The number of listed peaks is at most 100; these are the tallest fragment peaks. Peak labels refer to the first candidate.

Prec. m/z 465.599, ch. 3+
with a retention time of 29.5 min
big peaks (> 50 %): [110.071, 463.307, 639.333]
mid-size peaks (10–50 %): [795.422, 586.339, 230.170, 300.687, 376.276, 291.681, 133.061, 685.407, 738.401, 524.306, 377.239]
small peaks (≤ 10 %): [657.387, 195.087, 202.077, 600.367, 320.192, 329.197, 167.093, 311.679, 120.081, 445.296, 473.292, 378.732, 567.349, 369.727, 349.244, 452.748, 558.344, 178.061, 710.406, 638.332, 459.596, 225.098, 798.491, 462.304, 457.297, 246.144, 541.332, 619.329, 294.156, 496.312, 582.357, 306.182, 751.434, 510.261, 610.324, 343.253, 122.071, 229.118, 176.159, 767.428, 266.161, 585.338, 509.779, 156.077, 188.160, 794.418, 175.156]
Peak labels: imm H 110.071, y2+ 463.307, b3+ 639.333, b5+ 795.422, intact tag 230.170, y3++ 300.687, y1+ 376.276, y3-H2O++ 291.681, b4+ 738.401, b2+ 524.306, b1+ 377.239, y4+ 657.387, GH internal 195.087, y3+ 600.367, y4-H2O++ 320.192, y4++ 329.197, GH-CO internal 167.093, imm F 120.081, y2-H2O+ 445.296, y5++ 378.732, y5-H2O++ 369.727, a1+ 349.244, a4+ 710.406, prec-H2O+++ 459.596, HS internal 225.098, VGH internal 294.156, a2+ 496.312, y3-H2O+ 582.357, b7++ 510.261, a5+ 767.428, y7++ 509.779
Leading candidate: [+229.1629]-FFDVGHSK[+229.1629]
P(correct): 99%
Lower-ranked matches: none
Modifications: a TMT 6/10/11-plex tag on the N-terminus and a TMT 6/10/11-plex tag on K8; Calculated monoisotopic mass: 1393.7760 Da; Matched intensity: 81%; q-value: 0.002; Measured neutral mass: 1393.775 Da; Order not shown by the fragments: none

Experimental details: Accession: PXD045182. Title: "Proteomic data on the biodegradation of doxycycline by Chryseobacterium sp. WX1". Sample species: Chryseobacterium sp. P567. The sample: strain: WX1; material: cells; time: 24 h; medium: doxycycline degradation medium. For digestion, trypsin was used. Fragmentation was carried out by HCD, with Orbitrap Exploris 480 as the instrument.